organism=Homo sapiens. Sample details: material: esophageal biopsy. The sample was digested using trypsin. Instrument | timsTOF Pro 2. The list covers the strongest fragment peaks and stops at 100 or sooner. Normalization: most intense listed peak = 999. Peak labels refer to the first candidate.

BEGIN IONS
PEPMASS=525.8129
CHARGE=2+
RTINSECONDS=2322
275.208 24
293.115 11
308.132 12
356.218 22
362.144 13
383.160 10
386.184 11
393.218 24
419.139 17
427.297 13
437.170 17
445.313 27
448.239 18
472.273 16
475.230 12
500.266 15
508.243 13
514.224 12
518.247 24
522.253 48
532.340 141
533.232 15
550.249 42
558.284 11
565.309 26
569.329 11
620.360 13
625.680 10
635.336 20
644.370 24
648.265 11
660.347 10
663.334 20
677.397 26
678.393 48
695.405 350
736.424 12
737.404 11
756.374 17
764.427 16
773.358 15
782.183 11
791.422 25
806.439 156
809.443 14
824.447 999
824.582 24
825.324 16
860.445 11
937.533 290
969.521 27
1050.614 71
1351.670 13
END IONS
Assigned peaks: y7 824.447, y6 695.405, y8 937.533, y7-H2O 806.439, y5 532.340, p 1050.614, y4 445.313, y6-H2O 677.397, y2 275.208, b3 356.218, a6 635.336, b6 663.334, int. EY 293.115
Top candidate: LLEYSGLKK, probability 0.99
Elemental formula: C49H83N11O14
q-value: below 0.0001
Organism: Homo sapiens
Neutral mass: 1049.611 Da
Order taken from the database: none